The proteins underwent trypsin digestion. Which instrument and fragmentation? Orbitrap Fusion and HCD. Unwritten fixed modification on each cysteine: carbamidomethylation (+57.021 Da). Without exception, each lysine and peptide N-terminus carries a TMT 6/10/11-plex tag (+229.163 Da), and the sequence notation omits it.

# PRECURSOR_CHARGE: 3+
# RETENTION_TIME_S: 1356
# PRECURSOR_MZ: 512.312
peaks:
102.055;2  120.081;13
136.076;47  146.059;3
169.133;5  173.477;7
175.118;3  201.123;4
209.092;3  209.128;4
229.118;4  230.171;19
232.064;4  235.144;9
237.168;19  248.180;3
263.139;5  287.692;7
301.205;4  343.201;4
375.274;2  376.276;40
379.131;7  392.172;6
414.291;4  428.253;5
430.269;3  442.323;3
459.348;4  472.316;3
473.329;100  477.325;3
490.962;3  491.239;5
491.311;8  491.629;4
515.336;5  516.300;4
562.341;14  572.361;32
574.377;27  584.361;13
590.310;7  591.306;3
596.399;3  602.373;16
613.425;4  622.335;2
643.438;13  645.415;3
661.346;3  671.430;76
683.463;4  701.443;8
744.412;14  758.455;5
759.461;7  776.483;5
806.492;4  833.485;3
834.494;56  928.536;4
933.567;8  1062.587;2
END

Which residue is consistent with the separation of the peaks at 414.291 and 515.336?
The two peaks differ by 101.045; this matches threonine (T), residue mass 101.048.

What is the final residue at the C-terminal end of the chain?
Lysine (K)

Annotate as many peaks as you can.
376.28 = y(1) +K; 473.33 = y(2) +P; 237.17 = y(2)²⁺; 602.37 = y(3) +Q(deam); 701.44 = y(4) +V; 301.21 = b(1) +A; 414.29 = b(2) +I; 515.34 = b(3) +T; 572.36 = b(4) +G; 671.43 = b(5) +V; 834.49 = b(6) +Y; 933.57 = b(7) +V; 1062.59 = b(8) +Q(deam); 584.36 = y(3)-H2O; 643.44 = a(5); 201.12 = internal VQ(deam)-CO; 229.12 = internal VQ(deam); 235.14 = internal VY-CO; 263.14 = internal VY; 136.08 = immonium Y; 230.17 = whole tag

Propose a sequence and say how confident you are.
AITGVYVQ(deam)PK (secure)

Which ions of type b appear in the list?
b1, b2, b3, b4, b5, b6, b7 and b8.